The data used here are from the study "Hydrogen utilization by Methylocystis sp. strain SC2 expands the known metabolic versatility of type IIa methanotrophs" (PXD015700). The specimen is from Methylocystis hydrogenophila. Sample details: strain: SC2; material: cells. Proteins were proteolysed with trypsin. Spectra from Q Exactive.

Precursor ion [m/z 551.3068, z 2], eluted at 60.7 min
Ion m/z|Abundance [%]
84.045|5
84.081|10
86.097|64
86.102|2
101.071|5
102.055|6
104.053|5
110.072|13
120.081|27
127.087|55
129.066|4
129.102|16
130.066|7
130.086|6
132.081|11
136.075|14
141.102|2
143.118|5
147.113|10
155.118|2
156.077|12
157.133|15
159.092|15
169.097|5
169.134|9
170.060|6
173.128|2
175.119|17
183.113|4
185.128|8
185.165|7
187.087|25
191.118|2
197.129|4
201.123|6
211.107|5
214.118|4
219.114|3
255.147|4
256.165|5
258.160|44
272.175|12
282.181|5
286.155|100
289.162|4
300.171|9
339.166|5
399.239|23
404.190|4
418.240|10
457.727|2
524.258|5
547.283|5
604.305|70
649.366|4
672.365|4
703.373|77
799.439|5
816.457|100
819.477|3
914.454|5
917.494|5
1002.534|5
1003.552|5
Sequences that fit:
#1 VWLVGETAAR: 0.99
Modified residues: none; Precursor error: +1.1 ppm; Intensity explained: 60%; Order taken from the database: T7-A9
Peak labels: {"y(8)": 816.457, "b(2)": 286.155, "y(7)": 703.373, "y(6)": 604.305, "L/I immonium": 86.097, "a(2)": 258.160, "b(3)": 399.239, "y(1)": 175.119, "W immonium": 159.092, "int WL-CO": 272.175, "y(4)": 418.240, "int WL": 300.171, "E immonium": 102.055, "E-H2O immonium": 84.045, "y(9)": 1002.534, "y(5)": 547.283}